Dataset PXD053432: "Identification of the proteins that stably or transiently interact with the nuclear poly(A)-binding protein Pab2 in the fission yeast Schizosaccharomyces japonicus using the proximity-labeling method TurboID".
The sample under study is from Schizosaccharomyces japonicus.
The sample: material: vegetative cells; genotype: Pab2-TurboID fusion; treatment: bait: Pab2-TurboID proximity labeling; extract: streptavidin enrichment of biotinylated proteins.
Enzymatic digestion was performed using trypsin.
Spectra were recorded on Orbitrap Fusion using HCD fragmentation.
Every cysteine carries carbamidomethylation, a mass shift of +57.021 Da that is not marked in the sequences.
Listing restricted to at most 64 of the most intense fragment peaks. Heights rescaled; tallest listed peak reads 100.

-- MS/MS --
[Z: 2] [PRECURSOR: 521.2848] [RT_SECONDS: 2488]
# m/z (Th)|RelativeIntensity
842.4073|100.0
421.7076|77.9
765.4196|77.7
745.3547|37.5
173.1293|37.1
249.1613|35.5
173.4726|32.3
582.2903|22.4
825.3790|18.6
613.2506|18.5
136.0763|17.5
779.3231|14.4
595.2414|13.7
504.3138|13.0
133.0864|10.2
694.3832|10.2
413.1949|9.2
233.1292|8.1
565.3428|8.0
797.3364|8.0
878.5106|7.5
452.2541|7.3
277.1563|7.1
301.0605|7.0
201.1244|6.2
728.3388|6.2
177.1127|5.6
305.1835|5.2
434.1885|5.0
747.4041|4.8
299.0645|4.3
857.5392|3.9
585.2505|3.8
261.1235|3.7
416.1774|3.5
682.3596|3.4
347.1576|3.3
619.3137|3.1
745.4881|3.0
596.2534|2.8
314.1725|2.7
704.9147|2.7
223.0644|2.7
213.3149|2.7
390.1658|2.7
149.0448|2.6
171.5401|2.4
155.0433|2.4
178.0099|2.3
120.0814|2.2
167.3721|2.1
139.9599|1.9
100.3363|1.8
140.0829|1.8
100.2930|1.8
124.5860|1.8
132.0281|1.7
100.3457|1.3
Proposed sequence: YIAEIFGTK
Est. probability: 0.99
Also possible: nothing close
PTMs: none; Molecular formula: C50H76N10O14; Calculated mass: 1040.5542 Da; Precursor mass error: +0.8 ppm; Intensity explained: 26%; Bonds covered: 6 of 8; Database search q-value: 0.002; Measured neutral mass: 1040.555 Da; Stretches of unproven order: G7-K9
Peaks accounted for: 120.0814 imm. F | 136.0763 imm. Y | 249.1613 a2 | 277.1563 b2 | 305.1835 y3 | 314.1725 internal IAE | 452.2541 y4 | 565.3428 y5 | 694.3832 y6 | 747.4041 y7-H2O | 765.4196 y7 | 878.5106 y8